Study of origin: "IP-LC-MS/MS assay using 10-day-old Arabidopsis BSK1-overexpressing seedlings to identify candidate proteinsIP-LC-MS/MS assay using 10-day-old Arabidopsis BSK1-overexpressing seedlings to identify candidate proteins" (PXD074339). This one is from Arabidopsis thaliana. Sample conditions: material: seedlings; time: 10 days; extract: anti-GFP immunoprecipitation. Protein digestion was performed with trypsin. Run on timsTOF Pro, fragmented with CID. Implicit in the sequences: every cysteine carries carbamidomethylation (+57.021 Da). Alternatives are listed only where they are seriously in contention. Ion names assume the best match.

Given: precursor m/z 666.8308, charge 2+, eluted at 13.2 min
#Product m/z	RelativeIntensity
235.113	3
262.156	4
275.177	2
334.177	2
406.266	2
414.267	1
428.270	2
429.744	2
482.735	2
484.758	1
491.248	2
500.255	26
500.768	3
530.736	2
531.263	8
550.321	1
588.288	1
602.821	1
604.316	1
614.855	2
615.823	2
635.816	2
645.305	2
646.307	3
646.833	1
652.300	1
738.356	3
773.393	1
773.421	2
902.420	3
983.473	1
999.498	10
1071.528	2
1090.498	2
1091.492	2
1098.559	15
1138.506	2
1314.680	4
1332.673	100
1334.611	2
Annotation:
262.156 → y2
531.263 → y5
645.305 → y6
773.393 → y7
902.420 → y8
999.498 → y9
500.255 → y9^2
1098.559 → y10
235.113 → b2
334.177 → b3
1071.528 → b10
491.248 → y9-18^2
1332.673 → prec
Hits:
1. AYVPEKNPGDSR - 99%
Mods: none | Monoisotopic mass: 1331.6470 Da | Mass error: +0.1 ppm | Cleavages seen: 7 of 11 | Precursor neutral mass: 1331.647 Da | Stretches of unproven order: A1-Y2, P8-D10, S11-R12